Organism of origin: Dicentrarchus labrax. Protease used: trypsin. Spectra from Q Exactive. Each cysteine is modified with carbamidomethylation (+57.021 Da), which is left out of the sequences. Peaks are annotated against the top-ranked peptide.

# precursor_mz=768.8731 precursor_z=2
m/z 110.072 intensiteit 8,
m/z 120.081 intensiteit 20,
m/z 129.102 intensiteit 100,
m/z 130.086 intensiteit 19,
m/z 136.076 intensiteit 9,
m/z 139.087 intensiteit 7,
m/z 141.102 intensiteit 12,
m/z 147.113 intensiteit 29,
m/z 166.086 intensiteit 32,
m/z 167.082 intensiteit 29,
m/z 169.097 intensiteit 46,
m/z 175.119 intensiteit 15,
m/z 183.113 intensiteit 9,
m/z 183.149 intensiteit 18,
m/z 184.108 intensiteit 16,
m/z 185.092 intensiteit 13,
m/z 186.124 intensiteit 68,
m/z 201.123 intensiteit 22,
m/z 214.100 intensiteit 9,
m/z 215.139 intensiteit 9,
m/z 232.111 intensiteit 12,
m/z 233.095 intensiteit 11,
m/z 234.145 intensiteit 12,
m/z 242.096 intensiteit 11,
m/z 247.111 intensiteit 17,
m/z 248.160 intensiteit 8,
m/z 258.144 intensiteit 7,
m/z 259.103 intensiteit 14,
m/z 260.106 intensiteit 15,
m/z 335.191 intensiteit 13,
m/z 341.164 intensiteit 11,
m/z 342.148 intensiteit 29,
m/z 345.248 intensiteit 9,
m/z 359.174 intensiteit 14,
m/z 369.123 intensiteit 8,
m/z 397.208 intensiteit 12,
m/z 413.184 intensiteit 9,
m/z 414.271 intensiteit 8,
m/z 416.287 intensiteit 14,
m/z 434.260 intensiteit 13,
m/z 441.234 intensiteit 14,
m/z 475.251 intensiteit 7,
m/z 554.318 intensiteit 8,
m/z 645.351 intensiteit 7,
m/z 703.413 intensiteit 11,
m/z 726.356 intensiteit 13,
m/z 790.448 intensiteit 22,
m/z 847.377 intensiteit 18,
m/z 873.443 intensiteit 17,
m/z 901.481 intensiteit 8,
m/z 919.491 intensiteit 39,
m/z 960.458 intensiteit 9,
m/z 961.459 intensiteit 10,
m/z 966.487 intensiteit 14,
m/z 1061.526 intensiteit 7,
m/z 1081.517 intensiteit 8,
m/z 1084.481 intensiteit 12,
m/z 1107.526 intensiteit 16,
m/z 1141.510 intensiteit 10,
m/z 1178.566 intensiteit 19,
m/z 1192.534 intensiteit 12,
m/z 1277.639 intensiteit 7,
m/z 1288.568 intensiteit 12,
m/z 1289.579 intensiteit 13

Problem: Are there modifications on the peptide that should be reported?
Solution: None to report.

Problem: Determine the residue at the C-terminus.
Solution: K, lysine.

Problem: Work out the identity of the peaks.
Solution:
  147.113 y1 +K
  475.251 y4 +AQE
  847.377 y7 +DQE
  960.458 y8 +I
  1107.526 y9 +F
  1178.566 y10 +A
  1277.639 y11 +V
  260.106 b2 +QM
  359.174 b3 +V
  129.102 y1-H2O
  130.086 y1-NH3
  258.144 y2-H2O
  242.096 b2-H2O
  341.164 b3-H2O
  342.148 b3-NH3
  413.184 b4-NH3
  232.111 a2
  120.081 imm(F)
  961.459 y8 iso1

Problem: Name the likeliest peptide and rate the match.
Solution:
* QMVAFIDQEAQEK | 99%